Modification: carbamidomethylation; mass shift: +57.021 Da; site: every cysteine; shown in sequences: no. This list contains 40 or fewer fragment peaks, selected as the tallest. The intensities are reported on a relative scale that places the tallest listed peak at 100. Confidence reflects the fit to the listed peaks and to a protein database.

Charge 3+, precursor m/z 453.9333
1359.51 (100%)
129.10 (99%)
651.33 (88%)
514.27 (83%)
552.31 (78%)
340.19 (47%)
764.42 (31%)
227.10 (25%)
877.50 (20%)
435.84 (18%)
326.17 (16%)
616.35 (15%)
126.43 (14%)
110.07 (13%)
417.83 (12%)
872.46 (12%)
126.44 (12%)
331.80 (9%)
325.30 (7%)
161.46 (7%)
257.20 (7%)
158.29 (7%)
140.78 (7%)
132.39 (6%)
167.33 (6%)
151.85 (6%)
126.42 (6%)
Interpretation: KKPEIIHGGPQR
Est. probability: 99%
Mass error: -0.1 ppm; Matched intensity: 70%; Bonds covered: 6 of 11; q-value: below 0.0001; Order not shown by the fragments: P3-E4, G8-R12
Annotation:
Imm-H: 110.07
b2^2+: 129.10
int PE: 227.10
b2: 257.20
y6^2+: 326.17
int PEI: 340.19
y5: 514.27
y10^2+: 552.31
y11^2+: 616.35
y6: 651.33
y7: 764.42
y8: 877.50

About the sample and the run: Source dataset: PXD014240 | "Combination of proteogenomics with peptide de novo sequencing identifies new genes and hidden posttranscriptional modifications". Sample species: Sordaria macrospora. The protease here was trypsin.